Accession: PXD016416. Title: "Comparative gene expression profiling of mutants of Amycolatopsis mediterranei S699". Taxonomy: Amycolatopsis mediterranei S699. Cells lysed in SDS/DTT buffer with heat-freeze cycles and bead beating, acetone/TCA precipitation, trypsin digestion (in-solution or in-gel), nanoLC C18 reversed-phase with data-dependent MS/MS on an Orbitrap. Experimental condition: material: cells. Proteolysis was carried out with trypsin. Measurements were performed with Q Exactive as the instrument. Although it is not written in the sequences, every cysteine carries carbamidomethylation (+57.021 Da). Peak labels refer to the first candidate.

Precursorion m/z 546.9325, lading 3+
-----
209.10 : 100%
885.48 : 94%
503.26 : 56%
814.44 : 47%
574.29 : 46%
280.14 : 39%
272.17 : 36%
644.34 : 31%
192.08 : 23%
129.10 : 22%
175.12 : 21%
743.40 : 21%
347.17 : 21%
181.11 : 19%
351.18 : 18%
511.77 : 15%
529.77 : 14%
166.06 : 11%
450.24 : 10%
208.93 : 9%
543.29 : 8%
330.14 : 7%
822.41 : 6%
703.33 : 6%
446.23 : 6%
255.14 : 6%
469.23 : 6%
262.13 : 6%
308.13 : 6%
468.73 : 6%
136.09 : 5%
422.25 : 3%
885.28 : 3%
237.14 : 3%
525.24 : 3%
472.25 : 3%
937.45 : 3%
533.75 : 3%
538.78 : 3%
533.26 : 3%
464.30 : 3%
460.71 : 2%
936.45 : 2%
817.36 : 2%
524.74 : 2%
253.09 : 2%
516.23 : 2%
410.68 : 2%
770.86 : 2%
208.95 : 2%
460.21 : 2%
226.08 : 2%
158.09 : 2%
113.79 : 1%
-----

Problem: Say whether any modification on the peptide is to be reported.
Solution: No modifications to list.

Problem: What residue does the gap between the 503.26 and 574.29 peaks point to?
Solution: Measured gap 71.03 versus residue mass 71.04: a match to alanine (A).

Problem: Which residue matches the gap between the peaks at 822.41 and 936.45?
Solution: A gap of 114.04 fits asparagine (N), residue mass 114.04.

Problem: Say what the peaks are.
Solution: y1 +R = 175.12, y3 +GD = 347.17, y4 +V = 446.23, y5 +G = 503.26, y6 +A = 574.29, y7 +E = 703.33, b4 = 464.30, b7 +DEN = 822.41, b8 +N = 936.45, b8(2+) = 468.73, y1-NH3 = 158.09, y3-NH3 = 330.14, b8-NH3(2+) = 460.21, b9-NH3(2+) = 524.74, b8(2+)+i = 469.23, b9-NH3(2+)+i = 525.24, b8+i = 937.45

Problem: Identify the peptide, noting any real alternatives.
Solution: VKVHDENNEAGVGDR - confident
Likely also present: AHAAVTAAEPR, charge 2, m/z 547.29; its peaks: b2 = 209.10, y2 = 272.17, b3 = 280.14, b4 = 351.18, b5 = 450.24, y4 = 472.25, y5 = 543.29, y6 = 644.34, y7 = 743.40, y8 = 814.44, y9 = 885.48